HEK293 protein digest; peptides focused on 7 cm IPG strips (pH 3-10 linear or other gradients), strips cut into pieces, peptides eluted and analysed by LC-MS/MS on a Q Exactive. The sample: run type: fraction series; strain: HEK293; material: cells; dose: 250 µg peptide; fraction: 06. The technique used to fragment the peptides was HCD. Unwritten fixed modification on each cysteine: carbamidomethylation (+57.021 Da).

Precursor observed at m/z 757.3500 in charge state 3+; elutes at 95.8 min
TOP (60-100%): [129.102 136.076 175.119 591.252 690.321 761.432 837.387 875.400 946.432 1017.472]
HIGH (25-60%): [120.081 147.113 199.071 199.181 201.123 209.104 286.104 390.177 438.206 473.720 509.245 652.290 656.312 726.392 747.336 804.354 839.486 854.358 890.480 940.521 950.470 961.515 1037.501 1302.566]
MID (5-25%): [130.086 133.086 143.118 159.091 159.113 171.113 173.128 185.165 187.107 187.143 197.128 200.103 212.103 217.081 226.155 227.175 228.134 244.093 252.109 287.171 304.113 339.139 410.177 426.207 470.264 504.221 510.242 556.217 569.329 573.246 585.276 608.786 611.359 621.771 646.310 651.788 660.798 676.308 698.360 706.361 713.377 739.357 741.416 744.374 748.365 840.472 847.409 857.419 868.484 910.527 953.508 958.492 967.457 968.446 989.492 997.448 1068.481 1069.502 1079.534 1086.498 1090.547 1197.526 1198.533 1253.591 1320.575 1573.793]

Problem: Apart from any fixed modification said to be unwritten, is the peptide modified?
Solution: Yes: acetylation on the N-terminus.

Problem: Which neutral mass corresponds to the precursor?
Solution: First m/z − 1.00728, then × 3: 2269.028 Da.

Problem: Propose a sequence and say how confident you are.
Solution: (ac)-YTPSGQAGAAASESLFVSNHAY
Estimated probability: 0.99

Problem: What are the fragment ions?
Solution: 390.177 (y3); 504.221 (y4); 591.252 (y5); 690.321 (y6); 837.387 (y7); 950.470 (y8); 1037.501 (y9); 1253.591 (y11); 747.336 (b7); 804.354 (b8); 875.400 (b9); 946.432 (b10); 1017.472 (b11); 1320.575 (b14); 573.246 (y5-H2O); 510.242 (y9-H2O^2); 1086.498 (b12-H2O); 1302.566 (b14-H2O); 200.103 (int AGA); 286.104 (int SES-H2O); 304.113 (int SES); 339.139 (int SNH); 410.177 (int SNHA); 120.081 (imm. F); 136.076 (imm. Y)

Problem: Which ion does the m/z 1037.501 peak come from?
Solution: That peak, m/z 1037.501, is y9: the last 9 residues (SLFVSNHAY), charge 1+.

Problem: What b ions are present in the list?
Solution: b7, b8, b9, b10, b11 and b14.

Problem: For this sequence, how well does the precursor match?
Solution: m/z (calc) = 757.3502; error = -0.3 ppm.

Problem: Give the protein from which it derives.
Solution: Fructose-bisphosphate aldolase A (ALDOA, P04075), residues 343 to 364.